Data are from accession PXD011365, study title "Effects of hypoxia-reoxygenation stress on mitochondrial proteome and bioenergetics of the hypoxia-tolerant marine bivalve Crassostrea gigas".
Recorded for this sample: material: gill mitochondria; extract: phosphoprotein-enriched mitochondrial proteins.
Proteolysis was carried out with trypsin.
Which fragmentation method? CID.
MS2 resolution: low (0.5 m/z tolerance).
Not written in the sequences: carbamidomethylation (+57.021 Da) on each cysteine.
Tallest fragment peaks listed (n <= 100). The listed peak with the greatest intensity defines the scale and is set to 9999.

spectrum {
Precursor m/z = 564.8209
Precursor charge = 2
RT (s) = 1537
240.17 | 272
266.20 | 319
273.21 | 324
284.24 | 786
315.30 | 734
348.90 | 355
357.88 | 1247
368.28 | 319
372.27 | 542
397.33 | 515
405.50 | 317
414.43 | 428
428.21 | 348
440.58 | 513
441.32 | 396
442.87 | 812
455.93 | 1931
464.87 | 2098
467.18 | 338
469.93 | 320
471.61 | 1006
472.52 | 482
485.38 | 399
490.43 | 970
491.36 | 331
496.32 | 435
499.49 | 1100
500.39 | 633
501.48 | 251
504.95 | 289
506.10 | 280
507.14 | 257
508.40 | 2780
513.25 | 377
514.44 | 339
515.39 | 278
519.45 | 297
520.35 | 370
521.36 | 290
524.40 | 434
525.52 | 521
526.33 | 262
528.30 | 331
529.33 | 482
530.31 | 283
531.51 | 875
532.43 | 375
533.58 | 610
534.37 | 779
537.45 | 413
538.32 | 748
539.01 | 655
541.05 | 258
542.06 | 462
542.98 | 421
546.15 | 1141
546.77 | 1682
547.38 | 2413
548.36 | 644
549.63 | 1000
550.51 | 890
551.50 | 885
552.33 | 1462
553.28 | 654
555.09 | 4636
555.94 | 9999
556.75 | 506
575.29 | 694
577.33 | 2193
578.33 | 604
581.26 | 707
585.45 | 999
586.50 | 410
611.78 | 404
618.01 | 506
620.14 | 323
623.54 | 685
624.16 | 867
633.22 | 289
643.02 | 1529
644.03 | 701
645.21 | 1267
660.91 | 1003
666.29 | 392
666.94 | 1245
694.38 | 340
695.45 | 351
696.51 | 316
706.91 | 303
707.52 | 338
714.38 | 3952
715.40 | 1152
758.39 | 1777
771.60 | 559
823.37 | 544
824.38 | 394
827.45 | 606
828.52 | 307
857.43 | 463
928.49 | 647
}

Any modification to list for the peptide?
Negative.

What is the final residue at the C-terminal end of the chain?
Arginine, written R.

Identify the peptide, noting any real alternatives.
ISTIHSTTLR
Probability correct: 99%
Alternatives: n/a

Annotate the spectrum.
* 490.43 = y4+
* 577.33 = y5+
* 714.38 = y6+
* 357.88 = y6++
* 827.45 = y7+
* 928.49 = y8+
* 464.87 = y8++
* 508.40 = y9++
* 552.33 = b5+
* 284.24 = b3-H2O+
* 397.33 = b4-H2O+
* 534.37 = b5-H2O+
* 555.94 = precursor-H2O++
* 491.36 = y4+ 13C
* 553.28 = b5+ 13C
* 578.33 = y5+ 13C
* 715.40 = y6+ 13C
* 828.52 = y7+ 13C

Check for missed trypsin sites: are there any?
There are none.

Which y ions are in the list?
y4, y5, y6, y7, y8 and y9.